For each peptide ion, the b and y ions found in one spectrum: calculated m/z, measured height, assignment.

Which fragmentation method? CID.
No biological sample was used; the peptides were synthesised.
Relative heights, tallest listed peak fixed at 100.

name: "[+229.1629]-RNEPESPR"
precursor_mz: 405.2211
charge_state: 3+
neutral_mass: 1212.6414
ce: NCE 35
MZ: [175.119, 193.639, 250.661, 272.172, 293.153, 315.182, 357.674, 359.204, 363.708, 386.271, 414.696, 428.230, 471.746, 488.246, 500.314, 520.272, 585.299, 629.357, 714.342, 828.385]
intensity: [6, 7, 21, 7, 12, 100, 8, 24, 4, 10, 7, 23, 32, 8, 2, 11, 78, 1, 3, 1]
ion: ["y1", "b1++", "b2++", "y2", "y5++", "b3++", "y6++", "y3", "b4++", "b1", "y7++", "b5++", "b6++", "y4", "b2", "b7++", "y5", "b3", "y6", "y7"]

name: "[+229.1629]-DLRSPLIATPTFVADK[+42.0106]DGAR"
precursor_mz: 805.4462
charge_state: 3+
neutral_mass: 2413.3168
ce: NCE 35
MZ: [303.178, 345.197, 351.211, 352.172, 387.691, 399.737, 418.204, 456.279, 458.281, 510.759, 512.821, 548.340, 561.283, 588.310, 598.864, 609.809, 614.382, 647.390, 660.333, 695.852, 697.914, 701.414, 703.337, 752.394, 771.448, 774.374, 798.467, 808.936, 820.982, 856.501, 857.462, 873.442, 900.978, 911.551, 914.014, 979.029, 999.067, 1020.511, 1024.635, 1035.571, 1056.581, 1085.091, 1095.672, 1120.610, 1121.559, 1196.720, 1218.611, 1319.659, 1390.696, 1394.820, 1503.780, 1713.917]
intensity: [33, 19, 3, 2, 4, 5, 12, 17, 7, 5, 33, 49, 7, 75, 86, 35, 4, 8, 3, 9, 24, 19, 21, 10, 38, 100, 4, 3, 21, 16, 8, 28, 4, 5, 49, 8, 12, 26, 22, 41, 83, 9, 14, 32, 39, 36, 55, 9, 6, 4, 2, 2]
ion: ["y3", "b1", "b4++", "y6++", "y7++", "b5++", "y4", "b6++", "b2", "y9++", "b7++", "b8++", "y10++", "y5", "b9++", "y11++", "b3", "b10++", "y12++", "y13++", "b11++", "b4", "y6", "y14++", "b12++", "y7", "b5", "y15++", "b13++", "b14++", "y16++", "y8", "y17++", "b6", "b15++", "y18++", "b16++", "y9", "b7", "y19++", "b17++", "b18++", "b8", "b19++", "y10", "b9", "y11", "y12", "y13", "b11", "y14", "y16"]

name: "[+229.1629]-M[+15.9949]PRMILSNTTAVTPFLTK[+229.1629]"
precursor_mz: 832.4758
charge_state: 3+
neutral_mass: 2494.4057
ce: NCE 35
MZ: [376.276, 377.206, 417.768, 468.292, 477.323, 494.288, 590.407, 695.873, 711.414, 731.391, 737.476, 754.930, 761.400, 780.926, 811.472, 868.014, 935.576, 953.510, 1010.052, 1011.585, 1034.645, 1060.576, 1074.600, 1105.682, 1206.729, 1560.844, 1661.892]
intensity: [8, 4, 6, 4, 12, 1, 9, 8, 2, 23, 6, 1, 1, 38, 100, 1, 14, 2, 2, 3, 6, 5, 4, 3, 1, 1, 1]
ion: ["y1", "b1", "y5++", "y6++", "y2", "b6++", "y3", "b10++", "y11++", "b11++", "y4", "y12++", "b4", "b12++", "y13++", "y14++", "y6", "b15++", "b16++", "y16++", "y7", "b17++", "b7", "y8", "y9", "b12", "b13"]

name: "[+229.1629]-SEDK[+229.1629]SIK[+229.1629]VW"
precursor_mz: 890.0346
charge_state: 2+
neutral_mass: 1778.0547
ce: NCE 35
MZ: [317.202, 446.245, 459.768, 559.827, 561.272, 609.902, 661.423, 667.416, 731.937, 738.455, 774.508, 787.990, 861.540, 918.530, 1005.562, 1118.646, 1218.797, 1333.824, 1462.867]
intensity: [1, 4, 1, 2, 26, 45, 11, 8, 5, 100, 11, 69, 8, 4, 5, 8, 27, 4, 1]
ion: ["b1", "b2", "b4++", "b6++", "b3", "y6++", "y3", "y7++", "y8++", "b7++", "y4", "b8++", "y5", "b4", "b5", "b6", "y6", "y7", "y8"]

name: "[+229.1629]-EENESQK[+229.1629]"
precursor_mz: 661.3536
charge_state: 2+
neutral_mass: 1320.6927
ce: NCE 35
MZ: [359.213, 376.276, 482.251, 488.255, 504.334, 591.366, 602.298, 720.409, 731.341, 818.373, 834.452, 946.432, 963.494]
intensity: [39, 38, 1, 55, 17, 100, 31, 24, 69, 23, 73, 47, 50]
ion: ["b1", "y1", "y6++", "b2", "y2", "y3", "b3", "y4", "b4", "b5", "y5", "b6", "y6"]

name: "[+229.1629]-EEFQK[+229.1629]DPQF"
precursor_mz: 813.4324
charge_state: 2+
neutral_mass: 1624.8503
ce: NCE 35
MZ: [359.213, 391.198, 488.255, 560.824, 569.808, 618.337, 635.324, 730.893, 763.382, 863.482, 1120.640, 1138.609, 1235.667, 1267.652]
intensity: [1, 2, 3, 3, 2, 100, 1, 12, 2, 1, 1, 3, 10, 1]
ion: ["b1", "y3", "b2", "b5++", "y7++", "b6++", "b3", "b8++", "b4", "y5", "b5", "y7", "b6", "y8"]

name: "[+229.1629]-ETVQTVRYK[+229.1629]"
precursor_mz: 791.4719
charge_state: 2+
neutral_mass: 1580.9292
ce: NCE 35
MZ: [359.213, 376.276, 397.758, 460.260, 512.311, 522.306, 539.339, 559.329, 603.838, 612.369, 687.387, 695.440, 794.509, 887.504, 895.556, 1023.615, 1043.605, 1122.683, 1206.668, 1223.731]
intensity: [28, 20, 2, 17, 2, 18, 36, 20, 9, 100, 25, 31, 4, 11, 19, 29, 18, 14, 16, 37]
ion: ["b1", "y1", "y4++", "b2", "y6++", "b7++", "y2", "b3", "b8++", "y8++", "b4", "y3", "y4", "b6", "y5", "y6", "b7", "y7", "b8", "y8"]

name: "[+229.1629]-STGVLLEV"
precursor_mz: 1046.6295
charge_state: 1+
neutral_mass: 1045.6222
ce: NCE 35
MZ: [317.202, 418.250, 475.271, 574.340, 687.424, 800.508, 929.551]
intensity: [1, 4, 13, 40, 65, 71, 100]
ion: ["b1", "b2", "b3", "b4", "b5", "b6", "b7"]

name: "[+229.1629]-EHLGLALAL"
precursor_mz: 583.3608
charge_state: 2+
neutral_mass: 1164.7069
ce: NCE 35
MZ: [203.139, 333.692, 390.234, 425.753, 482.295, 496.272, 517.813, 609.356, 666.377, 779.461, 850.498, 963.582]
intensity: [1, 3, 10, 83, 96, 3, 100, 2, 1, 5, 6, 1]
ion: ["y2", "b4++", "b5++", "b6++", "b7++", "b2", "b8++", "b3", "b4", "b5", "b6", "b7"]

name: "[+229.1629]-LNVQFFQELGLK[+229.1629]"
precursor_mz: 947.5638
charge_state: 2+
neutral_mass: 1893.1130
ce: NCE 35
MZ: [343.254, 376.276, 457.297, 458.787, 489.360, 546.381, 556.366, 659.465, 669.885, 684.424, 788.508, 831.493, 916.567, 978.561, 1063.635, 1106.620, 1210.703, 1235.662, 1338.762, 1348.746, 1405.768, 1437.830, 1518.852, 1551.873]
intensity: [29, 63, 51, 17, 21, 89, 51, 100, 3, 77, 42, 63, 51, 42, 65, 34, 60, 68, 73, 54, 34, 24, 42, 43]
ion: ["b1", "y1", "b2", "y6++", "y2", "y3", "b3", "y4", "y9++", "b4", "y5", "b5", "y6", "b6", "y7", "b7", "y8", "b8", "y9", "b9", "b10", "y10", "b11", "y11"]

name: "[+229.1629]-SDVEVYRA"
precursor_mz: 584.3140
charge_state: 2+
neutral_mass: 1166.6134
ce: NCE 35
MZ: [246.156, 317.202, 409.219, 432.229, 508.288, 531.298, 539.790, 637.330, 660.340, 736.399, 759.409, 851.426, 922.472]
intensity: [2, 6, 5, 100, 54, 16, 77, 7, 84, 88, 64, 8, 22]
ion: ["y2", "b1", "y3", "b2", "y4", "b3", "b7++", "y5", "b4", "y6", "b5", "y7", "b6"]

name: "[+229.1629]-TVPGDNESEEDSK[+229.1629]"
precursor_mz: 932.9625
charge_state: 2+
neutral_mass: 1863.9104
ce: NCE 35
MZ: [331.218, 376.276, 430.286, 462.230, 463.308, 578.335, 584.361, 699.387, 707.377, 718.323, 767.857, 813.430, 836.420, 923.452, 942.473, 1029.505, 1052.495, 1158.548, 1166.537, 1281.564, 1287.590, 1338.586, 1402.617, 1435.639, 1489.649, 1534.707]
intensity: [25, 5, 48, 3, 68, 11, 2, 71, 13, 19, 8, 3, 6, 21, 5, 2, 4, 7, 70, 4, 7, 6, 45, 100, 2, 7]
ion: ["b1", "y1", "b2", "y6++", "y2", "y3", "b4", "b5", "y4", "y11++", "y12++", "b6", "y5", "y6", "b7", "b8", "y7", "b9", "y8", "y9", "b10", "y10", "b11", "y11", "b12", "y12"]